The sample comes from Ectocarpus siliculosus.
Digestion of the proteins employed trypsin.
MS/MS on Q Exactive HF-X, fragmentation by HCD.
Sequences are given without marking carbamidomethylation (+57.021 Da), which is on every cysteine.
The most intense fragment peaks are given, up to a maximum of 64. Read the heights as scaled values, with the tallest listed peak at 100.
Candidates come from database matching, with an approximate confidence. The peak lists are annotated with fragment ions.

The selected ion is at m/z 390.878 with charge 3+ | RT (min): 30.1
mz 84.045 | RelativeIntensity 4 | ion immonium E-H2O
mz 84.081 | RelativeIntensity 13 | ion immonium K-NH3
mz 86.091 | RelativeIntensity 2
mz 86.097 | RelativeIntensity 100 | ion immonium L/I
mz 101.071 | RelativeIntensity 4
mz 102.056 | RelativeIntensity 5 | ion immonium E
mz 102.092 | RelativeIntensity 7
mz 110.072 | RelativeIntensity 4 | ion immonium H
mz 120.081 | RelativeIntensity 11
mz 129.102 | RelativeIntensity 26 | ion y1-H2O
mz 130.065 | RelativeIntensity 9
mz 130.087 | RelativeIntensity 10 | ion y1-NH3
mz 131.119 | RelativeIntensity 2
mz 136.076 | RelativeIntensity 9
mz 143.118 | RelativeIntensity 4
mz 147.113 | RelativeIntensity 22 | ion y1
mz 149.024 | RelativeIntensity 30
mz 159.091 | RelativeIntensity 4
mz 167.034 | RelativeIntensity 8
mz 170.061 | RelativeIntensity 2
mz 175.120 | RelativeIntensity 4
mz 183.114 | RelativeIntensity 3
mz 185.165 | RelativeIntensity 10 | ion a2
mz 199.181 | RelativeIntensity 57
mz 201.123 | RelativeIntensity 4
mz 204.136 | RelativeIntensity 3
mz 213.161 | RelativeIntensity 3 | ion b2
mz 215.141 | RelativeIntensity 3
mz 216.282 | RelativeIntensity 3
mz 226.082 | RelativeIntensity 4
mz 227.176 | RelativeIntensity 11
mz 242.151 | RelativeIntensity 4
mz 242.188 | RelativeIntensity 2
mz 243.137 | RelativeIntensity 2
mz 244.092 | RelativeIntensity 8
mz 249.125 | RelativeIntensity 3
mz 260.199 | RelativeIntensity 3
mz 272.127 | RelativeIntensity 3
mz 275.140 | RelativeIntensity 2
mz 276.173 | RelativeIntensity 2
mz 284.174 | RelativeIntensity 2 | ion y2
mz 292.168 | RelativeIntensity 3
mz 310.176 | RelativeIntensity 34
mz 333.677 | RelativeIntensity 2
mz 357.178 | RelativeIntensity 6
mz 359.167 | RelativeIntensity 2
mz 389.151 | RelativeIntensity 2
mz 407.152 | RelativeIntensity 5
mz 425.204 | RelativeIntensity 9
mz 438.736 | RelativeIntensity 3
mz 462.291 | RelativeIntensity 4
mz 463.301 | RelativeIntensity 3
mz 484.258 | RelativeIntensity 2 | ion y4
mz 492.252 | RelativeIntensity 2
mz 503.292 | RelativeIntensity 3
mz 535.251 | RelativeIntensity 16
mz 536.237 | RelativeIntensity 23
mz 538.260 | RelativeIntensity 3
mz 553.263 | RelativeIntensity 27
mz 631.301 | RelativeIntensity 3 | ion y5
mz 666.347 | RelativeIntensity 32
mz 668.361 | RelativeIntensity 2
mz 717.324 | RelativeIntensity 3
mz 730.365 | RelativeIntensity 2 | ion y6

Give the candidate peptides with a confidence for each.
1. VIEVVM(ox)EAHK (0.98)

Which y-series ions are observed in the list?
y1, y2, y4, y5 and y6.